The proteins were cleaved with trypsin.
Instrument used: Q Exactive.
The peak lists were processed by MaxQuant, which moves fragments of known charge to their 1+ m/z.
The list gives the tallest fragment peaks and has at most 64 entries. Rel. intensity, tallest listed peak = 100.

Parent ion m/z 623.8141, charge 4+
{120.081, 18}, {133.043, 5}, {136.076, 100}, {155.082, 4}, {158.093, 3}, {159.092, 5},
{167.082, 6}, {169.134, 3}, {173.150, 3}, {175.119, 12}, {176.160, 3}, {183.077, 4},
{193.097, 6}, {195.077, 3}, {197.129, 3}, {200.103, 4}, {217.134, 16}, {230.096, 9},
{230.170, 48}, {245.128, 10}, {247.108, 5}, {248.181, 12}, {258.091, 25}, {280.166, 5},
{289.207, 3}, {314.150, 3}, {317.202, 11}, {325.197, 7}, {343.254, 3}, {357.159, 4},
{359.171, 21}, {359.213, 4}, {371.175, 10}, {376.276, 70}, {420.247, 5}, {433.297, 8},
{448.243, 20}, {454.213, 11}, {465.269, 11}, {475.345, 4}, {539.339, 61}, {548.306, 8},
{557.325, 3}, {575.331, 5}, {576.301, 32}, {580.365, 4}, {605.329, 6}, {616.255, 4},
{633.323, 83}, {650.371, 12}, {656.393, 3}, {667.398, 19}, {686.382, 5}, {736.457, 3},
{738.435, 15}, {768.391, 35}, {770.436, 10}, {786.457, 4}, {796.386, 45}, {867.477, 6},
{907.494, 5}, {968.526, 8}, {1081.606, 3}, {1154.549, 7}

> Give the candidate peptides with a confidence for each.
1) [TMT6plex]-SMQGYPFNPC[Carbamidomethyl]LTEAQYK[TMT6plex] (near certain)

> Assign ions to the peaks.
immonium F = 120.081, immonium C(cam) = 133.043, immonium Y = 136.076, int(AQ) = 200.103, int(PF-CO) = 217.134, int(PC[Carbamidomethyl]-CO) = 230.096, cleaved tag = 230.170, int(PF) = 245.128, int(PC[Carbamidomethyl]) = 258.091, a1 = 289.207, b1 = 317.202, int(PFN) = 359.171, int(PC[Carbamidomethyl]L) = 371.175, y1 = 376.276, a2 = 420.247, b2 = 448.243, y2 = 539.339, a3 = 548.306, b3 = 576.301, a4 = 605.329, int(PFNPC[Carbamidomethyl]) = 616.255, b4 = 633.323, y3-NH3 = 650.371, y3 = 667.398, y4 = 738.435, a5 = 768.391, b5 = 796.386, y5 = 867.477, y6 = 968.526, y7 = 1081.606, b8 = 1154.549

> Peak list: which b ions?
b1, b2, b3, b4, b5 and b8.

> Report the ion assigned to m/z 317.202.
The signal at m/z 317.202 corresponds to b1, namely the first residue (S), charge 1+.

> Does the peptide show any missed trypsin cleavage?
No missed sites.

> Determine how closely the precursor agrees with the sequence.
The theoretical m/z is 623.8143, which gives an error of -0.3 ppm.